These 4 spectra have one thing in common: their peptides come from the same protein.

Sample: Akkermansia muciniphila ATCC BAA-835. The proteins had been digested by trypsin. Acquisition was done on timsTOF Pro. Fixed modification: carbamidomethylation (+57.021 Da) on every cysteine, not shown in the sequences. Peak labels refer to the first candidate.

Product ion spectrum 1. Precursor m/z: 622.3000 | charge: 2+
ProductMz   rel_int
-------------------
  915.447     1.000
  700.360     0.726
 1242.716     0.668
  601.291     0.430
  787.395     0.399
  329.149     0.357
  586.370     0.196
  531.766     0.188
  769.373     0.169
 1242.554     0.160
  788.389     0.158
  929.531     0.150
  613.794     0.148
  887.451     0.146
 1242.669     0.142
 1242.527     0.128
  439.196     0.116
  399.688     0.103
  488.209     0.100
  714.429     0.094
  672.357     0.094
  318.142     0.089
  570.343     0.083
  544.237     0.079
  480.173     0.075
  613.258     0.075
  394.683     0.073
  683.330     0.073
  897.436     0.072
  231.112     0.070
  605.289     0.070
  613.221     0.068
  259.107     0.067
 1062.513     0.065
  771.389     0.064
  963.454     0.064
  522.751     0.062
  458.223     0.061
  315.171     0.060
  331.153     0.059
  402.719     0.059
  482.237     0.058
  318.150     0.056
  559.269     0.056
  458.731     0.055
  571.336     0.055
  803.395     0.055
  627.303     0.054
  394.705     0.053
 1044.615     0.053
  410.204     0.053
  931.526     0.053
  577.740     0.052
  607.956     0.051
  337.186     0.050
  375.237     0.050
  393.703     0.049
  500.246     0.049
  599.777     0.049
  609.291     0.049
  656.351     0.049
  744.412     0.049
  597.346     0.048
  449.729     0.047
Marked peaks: 329.149 [y2], 439.196 [y3-H2O], 458.223 [b8++], 488.209 [b4], 500.246 [int DRDI], 522.751 [b9-H2O++], 531.766 [b9++], 544.237 [y4], 601.291 [b5], 613.794 [parent-NH3++], 683.330 [b6-NH3], 700.360 [b6], 769.373 [b7-H2O], 787.395 [b7], 887.451 [a8], 897.436 [b8-H2O], 915.447 [b8], 1062.513 [b9]
Peptide call: TDRDIVSQFY - 99%

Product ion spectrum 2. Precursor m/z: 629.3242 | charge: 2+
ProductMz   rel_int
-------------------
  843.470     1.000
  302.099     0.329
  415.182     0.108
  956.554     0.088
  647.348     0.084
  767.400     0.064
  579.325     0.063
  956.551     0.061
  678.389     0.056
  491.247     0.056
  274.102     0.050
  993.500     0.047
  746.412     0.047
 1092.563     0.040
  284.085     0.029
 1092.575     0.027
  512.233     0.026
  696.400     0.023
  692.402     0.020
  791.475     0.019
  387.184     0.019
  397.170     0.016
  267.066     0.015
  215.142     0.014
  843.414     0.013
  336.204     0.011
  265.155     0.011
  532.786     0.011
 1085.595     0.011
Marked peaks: 265.155 [y2], 274.102 [a3], 284.085 [b3-H2O], 302.099 [b3], 387.184 [a4], 397.170 [b4-H2O], 415.182 [b4], 491.247 [y4], 512.233 [b5], 579.325 [int PVRPE], 647.348 [y5], 678.389 [int PVRPEV], 746.412 [y6], 767.400 [b7], 843.470 [y7], 956.554 [y8], 993.500 [b9], 1085.595 [y9], 1092.563 [b10]
Peptide call: DGELPVRPEVF - 99%

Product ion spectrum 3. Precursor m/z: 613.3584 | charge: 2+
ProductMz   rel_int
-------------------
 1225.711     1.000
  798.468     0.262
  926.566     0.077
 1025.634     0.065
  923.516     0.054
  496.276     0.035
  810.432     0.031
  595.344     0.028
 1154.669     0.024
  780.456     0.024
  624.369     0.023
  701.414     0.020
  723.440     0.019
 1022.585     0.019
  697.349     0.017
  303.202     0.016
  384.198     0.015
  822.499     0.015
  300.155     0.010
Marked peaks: 300.155 [b3], 303.202 [y3], 496.276 [int PGDIL], 595.344 [int PGDILV], 697.349 [b7], 701.414 [y7], 780.456 [y8-H2O], 798.468 [y8], 810.432 [b8], 923.516 [b9], 926.566 [y9], 1022.585 [b10], 1025.634 [y10], 1154.669 [y11], 1225.711 [parent]
Peptide call: AEVKPGDILVGK - 99%

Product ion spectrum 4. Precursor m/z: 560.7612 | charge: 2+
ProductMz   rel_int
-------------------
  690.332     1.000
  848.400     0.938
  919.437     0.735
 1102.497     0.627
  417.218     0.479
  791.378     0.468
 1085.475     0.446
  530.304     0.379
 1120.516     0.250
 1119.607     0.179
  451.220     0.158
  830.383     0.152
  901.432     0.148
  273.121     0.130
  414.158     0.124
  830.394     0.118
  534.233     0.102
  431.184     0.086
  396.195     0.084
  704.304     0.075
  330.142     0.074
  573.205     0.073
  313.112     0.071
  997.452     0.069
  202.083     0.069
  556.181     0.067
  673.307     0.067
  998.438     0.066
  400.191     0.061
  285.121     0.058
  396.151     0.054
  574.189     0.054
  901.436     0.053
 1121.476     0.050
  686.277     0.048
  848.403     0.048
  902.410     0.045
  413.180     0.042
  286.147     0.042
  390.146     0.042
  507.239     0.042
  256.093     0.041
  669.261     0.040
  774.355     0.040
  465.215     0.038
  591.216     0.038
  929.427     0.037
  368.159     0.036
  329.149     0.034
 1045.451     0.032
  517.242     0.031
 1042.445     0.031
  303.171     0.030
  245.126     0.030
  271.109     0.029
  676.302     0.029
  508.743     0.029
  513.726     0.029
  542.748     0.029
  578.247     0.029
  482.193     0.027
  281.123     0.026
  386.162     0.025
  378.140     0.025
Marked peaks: 202.083 [b2], 245.126 [a3], 256.093 [b3-NH3], 273.121 [b3], 286.147 [y2-NH3], 313.112 [b4-NH3], 330.142 [b4], 390.146 [int AGTC], 396.195 [y6++], 400.191 [y3-NH3], 413.180 [b5-H2O], 414.158 [b5-NH3], 417.218 [y3], 431.184 [b5], 451.220 [y8-H2O++], 517.242 [y9++], 530.304 [y4], 573.205 [b6-H2O], 574.189 [b6-NH3], 591.216 [b6], 673.307 [y5-NH3], 676.302 [a7], 690.332 [y5], 704.304 [b7], 774.355 [y6-NH3], 791.378 [y6], 830.394 [y7-H2O], 848.403 [y7], 901.432 [y8-H2O], 902.410 [y8-NH3], 919.437 [y8], 1120.516 [parent]
Peptide call: SNAGTCINQR - 99%

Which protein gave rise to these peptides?
DNA-directed RNA polymerase subunit beta (rpoB, B2UQY2).

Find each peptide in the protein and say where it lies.
TDRDIVSQFY (204-213), DGELPVRPEVF (671-681), SNAGTCINQR (707-716), AEVKPGDILVGK (823-834).

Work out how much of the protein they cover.
Residues covered: 43; residues in the protein: 1312; coverage: 3%.